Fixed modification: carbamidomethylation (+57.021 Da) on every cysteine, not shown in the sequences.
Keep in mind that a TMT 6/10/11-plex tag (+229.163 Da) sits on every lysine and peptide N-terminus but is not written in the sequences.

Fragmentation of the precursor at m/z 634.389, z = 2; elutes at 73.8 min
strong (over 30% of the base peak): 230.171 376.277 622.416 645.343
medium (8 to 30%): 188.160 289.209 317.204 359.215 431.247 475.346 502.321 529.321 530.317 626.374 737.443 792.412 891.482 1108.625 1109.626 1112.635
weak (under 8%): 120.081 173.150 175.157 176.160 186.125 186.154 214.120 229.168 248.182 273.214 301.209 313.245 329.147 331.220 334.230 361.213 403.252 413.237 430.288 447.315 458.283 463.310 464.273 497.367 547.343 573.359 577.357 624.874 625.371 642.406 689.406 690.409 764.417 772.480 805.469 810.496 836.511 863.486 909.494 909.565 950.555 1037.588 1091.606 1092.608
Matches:
* EVAIYSK - high
Modified residues: only the fixed ones
Explained intensity: 35%
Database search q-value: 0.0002
Protein match: Guanine nucleotide-binding protein subunit beta-5 (Gnb5, P62881)
Protein's organism: Mus musculus
Observed mass: 1266.763 Da
Peak identities:
- 376.277: y1
- 463.310: y2
- 626.374: y3
- 810.496: y5
- 909.565: y6
- 359.215: b1
- 458.283: b2
- 529.321: b3
- 642.406: b4
- 805.469: b5
- 331.220: a1
- 430.288: a2
- 230.171: intact tag
Probably co-isolated: SNVDFVK/2 at m/z 633.88, with b2 431.247, y2 475.346, b3 530.317, y3 622.416, b4 645.343, y4 737.443, b5 792.412, y5 836.511, b6 891.482, y6 950.555

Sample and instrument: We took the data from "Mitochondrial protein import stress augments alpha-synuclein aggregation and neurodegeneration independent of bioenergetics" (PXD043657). Derived from Mus musculus. Sample conditions: material: spinal cord, Triton X-100 insoluble fraction; extract: 0.5% Triton X-100 insoluble fraction. enzyme=trypsin. The peptides were measured on Orbitrap Fusion Lumos.